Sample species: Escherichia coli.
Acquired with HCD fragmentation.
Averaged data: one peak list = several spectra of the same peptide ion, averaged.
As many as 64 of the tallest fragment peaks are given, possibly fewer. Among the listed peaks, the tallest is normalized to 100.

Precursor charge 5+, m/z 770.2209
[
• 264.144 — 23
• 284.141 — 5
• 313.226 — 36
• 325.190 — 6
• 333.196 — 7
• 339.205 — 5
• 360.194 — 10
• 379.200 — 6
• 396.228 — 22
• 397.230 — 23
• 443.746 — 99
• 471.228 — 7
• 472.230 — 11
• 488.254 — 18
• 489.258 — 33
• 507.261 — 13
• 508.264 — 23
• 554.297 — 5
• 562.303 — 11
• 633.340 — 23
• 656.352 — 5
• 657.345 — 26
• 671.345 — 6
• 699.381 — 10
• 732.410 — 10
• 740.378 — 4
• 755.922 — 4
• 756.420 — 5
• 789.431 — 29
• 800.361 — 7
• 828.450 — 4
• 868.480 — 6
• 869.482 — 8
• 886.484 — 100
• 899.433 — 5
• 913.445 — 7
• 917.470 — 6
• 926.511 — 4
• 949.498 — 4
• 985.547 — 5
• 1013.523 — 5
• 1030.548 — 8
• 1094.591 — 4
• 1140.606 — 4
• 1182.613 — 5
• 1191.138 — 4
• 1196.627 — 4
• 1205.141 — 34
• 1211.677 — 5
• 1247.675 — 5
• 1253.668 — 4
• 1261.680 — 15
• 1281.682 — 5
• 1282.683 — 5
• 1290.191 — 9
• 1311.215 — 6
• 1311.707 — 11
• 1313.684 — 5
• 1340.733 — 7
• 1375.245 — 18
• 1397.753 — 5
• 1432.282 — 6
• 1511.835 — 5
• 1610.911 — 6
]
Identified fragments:
mz,ion
333.196,y2 +WK
562.303,y4 +TQ
633.340,y5 +A
732.410,y6 +V
789.431,y7 +G
886.484,y8 +P
443.746,y8^2
985.547,y9 +V
828.450,y15^2
949.498,y17^2 +NQ
869.482,b16^2
1375.245,b25^2
868.480,y8-H2O
325.190,int(PGVA)
554.297,int(PGVATQ)
Interpretation: AVGLPEIQVIRDLFEGLVNQNEKGEIVPGVATQWK
Chance of being right: 90%
Other contenders: none in contention
Elemental formula: C174H280N46O52; Calculated mass: 3846.0680 Da; Intensity explained: 40%; Cleavages seen: 11 of 34; Source protein: Periplasmic murein peptide-binding protein MppA (mppA, P77348); Organism: Escherichia coli